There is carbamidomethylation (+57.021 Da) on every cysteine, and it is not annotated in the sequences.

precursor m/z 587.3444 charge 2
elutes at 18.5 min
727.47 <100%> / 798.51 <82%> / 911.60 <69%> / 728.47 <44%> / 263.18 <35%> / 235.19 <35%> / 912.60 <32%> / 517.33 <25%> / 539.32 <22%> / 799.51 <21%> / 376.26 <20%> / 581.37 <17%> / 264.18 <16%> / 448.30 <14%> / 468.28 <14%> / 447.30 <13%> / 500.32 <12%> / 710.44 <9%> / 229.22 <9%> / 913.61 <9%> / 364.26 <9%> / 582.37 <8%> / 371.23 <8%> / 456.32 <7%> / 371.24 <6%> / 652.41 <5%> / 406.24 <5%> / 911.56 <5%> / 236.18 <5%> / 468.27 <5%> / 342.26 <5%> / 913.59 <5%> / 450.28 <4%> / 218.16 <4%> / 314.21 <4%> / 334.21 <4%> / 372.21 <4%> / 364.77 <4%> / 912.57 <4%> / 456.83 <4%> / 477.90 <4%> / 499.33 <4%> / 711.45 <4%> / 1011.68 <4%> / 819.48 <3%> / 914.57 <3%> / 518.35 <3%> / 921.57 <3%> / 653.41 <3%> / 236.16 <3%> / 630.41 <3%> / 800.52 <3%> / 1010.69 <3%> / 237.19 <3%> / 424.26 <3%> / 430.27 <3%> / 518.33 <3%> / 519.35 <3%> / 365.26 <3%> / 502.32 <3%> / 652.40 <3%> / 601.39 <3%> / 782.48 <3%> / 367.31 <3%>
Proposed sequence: KSVVVITADNK - moderate, 65%
Observed mass: 1172.674 Da
Explained peaks: 376.26: y3, 447.30: y4, 727.47: b7, 364.26: b7^2, 798.51: b8, 913.61: b9, 710.44: b7-NH3, 1010.69: b10-NH3, 711.45: b7-NH3 M+1, 728.47: b7 M+1, 799.51: b8 M+1, 914.57: b9 M+1

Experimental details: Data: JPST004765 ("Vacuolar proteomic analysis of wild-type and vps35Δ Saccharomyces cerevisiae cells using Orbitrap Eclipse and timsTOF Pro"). The origin of the sample is Saccharomyces cerevisiae. Sample conditions: strain: BY4741; material: isolated vacuoles; genotype: wild type; time: stationary phase. enzyme=trypsin. Low-resolution MS/MS; allow 0.5 m/z on fragment masses.